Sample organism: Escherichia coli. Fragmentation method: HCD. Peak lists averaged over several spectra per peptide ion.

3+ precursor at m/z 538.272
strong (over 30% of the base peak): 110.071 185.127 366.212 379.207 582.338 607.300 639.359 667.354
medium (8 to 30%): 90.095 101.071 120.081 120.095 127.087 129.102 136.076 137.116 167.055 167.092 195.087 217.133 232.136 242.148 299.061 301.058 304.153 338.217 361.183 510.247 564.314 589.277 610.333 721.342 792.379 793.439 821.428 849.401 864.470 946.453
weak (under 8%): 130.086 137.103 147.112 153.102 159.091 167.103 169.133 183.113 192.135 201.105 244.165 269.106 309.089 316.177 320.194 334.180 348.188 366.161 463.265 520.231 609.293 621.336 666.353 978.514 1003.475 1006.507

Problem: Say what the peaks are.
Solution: 185.127 [y1] | 242.148 [y2] | 379.207 [y3] | 510.247 [y4] | 607.300 [y5] | 304.153 [y5^2] | 721.342 [y6] | 792.379 [y7] | 849.401 [y8] | 946.453 [y9] | 1003.475 [y10] | 366.212 [b4] | 463.265 [b5] | 232.136 [b5^2] | 610.333 [b6] | 667.354 [b7] | 334.180 [b7^2] | 821.428 [b9] | 1006.507 [b11] | 609.293 [b13-NH3^2] | 338.217 [a4] | 582.338 [a6] | 639.359 [a7] | 793.439 [a9] | 978.514 [a11] | 167.092 [int(HG-CO)] | 195.087 [int(HG)] | 269.106 [int(MH)] | 366.161 [int(PMH)] | 110.071 [H immonium] | 120.081 [F immonium]

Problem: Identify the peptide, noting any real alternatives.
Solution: R(+10.01)AGAPFGPGANPMHGR(+10.01)
Chance of being right: 99%